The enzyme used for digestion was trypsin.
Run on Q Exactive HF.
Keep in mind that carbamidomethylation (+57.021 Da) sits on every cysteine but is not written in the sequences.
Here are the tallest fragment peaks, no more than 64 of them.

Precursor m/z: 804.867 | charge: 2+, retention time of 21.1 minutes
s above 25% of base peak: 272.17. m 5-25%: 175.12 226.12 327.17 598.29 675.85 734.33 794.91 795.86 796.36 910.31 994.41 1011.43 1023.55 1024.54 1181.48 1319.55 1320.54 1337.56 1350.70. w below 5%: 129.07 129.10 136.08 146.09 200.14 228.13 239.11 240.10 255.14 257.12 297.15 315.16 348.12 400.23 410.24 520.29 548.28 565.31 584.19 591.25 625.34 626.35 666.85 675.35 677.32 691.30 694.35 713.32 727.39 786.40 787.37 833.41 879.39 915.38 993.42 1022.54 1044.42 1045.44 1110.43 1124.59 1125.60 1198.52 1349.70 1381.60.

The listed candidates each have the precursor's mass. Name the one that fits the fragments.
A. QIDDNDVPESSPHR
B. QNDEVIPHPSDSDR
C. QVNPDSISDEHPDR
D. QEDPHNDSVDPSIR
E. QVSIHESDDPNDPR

The answer is E.

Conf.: very strong, 99%
Peak annotations:
- y1, 175.12
- a2, 200.14
- b2, 228.13
- y2-NH3, 255.14
- y2, 272.17
- b3-H2O, 297.15
- b3, 315.16
- b4-H2O, 410.24
- b5-NH3, 548.28
- b5, 565.31
- y10^2, 591.25
- y5, 598.29
- b6-NH3, 677.32
- y12^2, 691.30
- b6, 694.35
- y6, 713.32
- prec-H2O^2, 795.86
- prec-NH3^2, 796.36
- b8-NH3, 879.39
- y8, 915.38
- b9-H2O, 993.42
- b9-NH3, 994.41
- b9, 1011.43
- y9, 1044.42
- y10, 1181.48
- b12-H2O, 1319.55
- b12-NH3, 1320.54
- b12, 1337.56
- y12, 1381.60